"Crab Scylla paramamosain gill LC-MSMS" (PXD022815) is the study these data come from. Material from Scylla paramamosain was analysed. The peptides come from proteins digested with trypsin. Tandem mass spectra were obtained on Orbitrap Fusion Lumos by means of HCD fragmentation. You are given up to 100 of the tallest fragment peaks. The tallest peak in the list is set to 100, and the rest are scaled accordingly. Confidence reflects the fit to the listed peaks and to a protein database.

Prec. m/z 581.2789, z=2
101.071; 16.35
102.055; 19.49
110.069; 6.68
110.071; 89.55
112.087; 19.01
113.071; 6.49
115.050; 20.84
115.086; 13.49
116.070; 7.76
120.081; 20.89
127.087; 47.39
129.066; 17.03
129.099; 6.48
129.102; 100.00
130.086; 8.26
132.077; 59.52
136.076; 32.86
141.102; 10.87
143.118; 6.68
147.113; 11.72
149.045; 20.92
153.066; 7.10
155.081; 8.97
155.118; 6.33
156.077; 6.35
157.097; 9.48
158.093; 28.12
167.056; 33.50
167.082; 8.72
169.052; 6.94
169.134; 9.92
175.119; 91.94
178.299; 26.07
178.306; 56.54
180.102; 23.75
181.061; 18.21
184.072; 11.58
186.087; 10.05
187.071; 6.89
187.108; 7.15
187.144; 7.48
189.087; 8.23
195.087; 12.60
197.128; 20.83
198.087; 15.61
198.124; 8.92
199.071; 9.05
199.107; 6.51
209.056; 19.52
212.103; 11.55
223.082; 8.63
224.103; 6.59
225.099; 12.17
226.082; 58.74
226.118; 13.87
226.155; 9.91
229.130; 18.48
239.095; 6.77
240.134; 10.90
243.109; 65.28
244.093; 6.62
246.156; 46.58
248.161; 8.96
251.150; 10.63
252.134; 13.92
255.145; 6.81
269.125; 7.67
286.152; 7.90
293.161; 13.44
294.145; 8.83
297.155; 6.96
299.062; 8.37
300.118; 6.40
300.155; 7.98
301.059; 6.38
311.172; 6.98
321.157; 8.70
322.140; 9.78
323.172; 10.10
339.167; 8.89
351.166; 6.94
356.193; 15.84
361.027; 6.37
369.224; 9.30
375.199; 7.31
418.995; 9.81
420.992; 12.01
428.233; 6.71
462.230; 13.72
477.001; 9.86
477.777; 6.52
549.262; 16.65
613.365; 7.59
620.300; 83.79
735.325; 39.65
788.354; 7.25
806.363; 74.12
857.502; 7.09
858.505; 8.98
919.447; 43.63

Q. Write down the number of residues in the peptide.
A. Length: 11 residues.

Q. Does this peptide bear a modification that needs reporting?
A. Yes, report deamidation on N5.

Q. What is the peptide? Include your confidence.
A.
1. NQLAN(deam)ASSEAR | 0.99

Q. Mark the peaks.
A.
  101.071 Imm-Q
  102.055 Imm-E
  112.087 Imm-R-17
  158.093 y1-17
  175.119 y1
  225.099 b2-18
  226.082 b2-17
  229.130 y2-17
  243.109 b2
  246.156 y2
  300.155 int(LAN(deam))
  339.167 b3-17
  356.193 b3
  375.199 y3
  462.230 y4
  549.262 y5
  620.300 y6
  735.325 y7
  788.354 y8-18
  806.363 y8
  919.447 y9